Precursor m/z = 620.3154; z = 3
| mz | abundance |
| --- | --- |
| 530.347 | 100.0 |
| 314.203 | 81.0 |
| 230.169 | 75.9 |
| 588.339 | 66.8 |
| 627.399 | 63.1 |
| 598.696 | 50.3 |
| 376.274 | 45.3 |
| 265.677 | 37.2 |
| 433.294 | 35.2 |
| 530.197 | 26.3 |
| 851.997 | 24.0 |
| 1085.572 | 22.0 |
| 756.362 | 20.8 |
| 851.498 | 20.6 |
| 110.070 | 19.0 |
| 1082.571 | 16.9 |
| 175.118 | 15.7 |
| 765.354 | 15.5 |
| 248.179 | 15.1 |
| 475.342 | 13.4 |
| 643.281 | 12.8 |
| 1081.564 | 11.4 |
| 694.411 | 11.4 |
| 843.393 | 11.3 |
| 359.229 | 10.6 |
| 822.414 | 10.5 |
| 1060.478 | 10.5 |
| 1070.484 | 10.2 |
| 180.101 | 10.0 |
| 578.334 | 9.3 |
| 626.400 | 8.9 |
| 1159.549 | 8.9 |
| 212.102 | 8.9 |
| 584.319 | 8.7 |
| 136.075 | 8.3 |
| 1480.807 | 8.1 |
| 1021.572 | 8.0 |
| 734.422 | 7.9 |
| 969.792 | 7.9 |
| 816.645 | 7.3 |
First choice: NYDHILSTGC(cam)APPGK(tmt)
Match confidence: 99%
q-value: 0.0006; Source protein: Glycine N-methyltransferase (GNMT, A0ABI8AG15); Location: 192-206; Neutral mass: 1857.924 Da
Peak labels: 376.274 = y1, 433.294 = y2, 530.347 = y3, 265.677 = y3^2, 627.399 = y4, 314.203 = y4^2, 530.197 = b4, 643.281 = b5, 756.362 = b6, 843.393 = b7, 110.070 = immonium H, 136.075 = immonium Y, 230.169 = whole tag

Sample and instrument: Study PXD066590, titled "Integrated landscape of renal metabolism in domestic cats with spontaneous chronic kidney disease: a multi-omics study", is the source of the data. Species of origin: Felis catus. The sample: material: kidney cortex. Protein digestion was performed with trypsin. Tandem mass spectra were obtained on Orbitrap Fusion Lumos.